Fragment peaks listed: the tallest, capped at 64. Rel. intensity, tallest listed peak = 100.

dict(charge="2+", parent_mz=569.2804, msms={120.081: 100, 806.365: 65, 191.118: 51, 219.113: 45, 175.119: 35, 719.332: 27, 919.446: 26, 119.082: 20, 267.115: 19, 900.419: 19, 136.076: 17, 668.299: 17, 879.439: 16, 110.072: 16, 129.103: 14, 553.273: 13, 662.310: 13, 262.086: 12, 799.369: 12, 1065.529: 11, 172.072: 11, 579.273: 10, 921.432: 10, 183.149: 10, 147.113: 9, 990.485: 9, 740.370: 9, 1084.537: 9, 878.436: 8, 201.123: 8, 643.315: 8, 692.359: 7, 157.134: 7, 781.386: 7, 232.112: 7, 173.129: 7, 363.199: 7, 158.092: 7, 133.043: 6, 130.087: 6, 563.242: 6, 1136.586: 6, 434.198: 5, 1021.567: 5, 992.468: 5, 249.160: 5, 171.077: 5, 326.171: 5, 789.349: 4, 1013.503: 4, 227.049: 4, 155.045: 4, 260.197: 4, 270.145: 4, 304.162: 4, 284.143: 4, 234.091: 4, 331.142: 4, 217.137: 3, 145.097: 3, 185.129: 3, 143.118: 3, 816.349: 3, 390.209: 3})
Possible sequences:
* FALSGETQER, probability 99%
Calculated monoisotopic mass: 1136.5462 Da
Precursor mass error: +0.0 ppm
Share of listed intensity explained: 50%
Bond coverage: 7 of 9
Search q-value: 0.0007
Ions assigned:
120.081	imm. F
806.365	y7+
191.118	a2+
219.113	b2+
175.119	y1+
719.332	y6+
919.446	y8+
662.310	y5+
990.485	y9+
201.123	int(LS)
157.134	int(AL-CO)
173.129	int(LS-CO)
158.092	y1-NH3+
304.162	y2+
185.129	int(AL)

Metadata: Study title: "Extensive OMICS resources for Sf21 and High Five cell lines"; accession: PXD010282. Species in the dataset: Spodoptera frugiperda and Trichoplusia ni. The sample: strain: Sf21; material: cells; extract: tryptic peptides, high pH reversed-phase prefractionated; method: MaxQuant Andromeda peak list, HCD FTMS. The digestion used trypsin. The software merged each recognised isotope cluster into one peak at charge 1.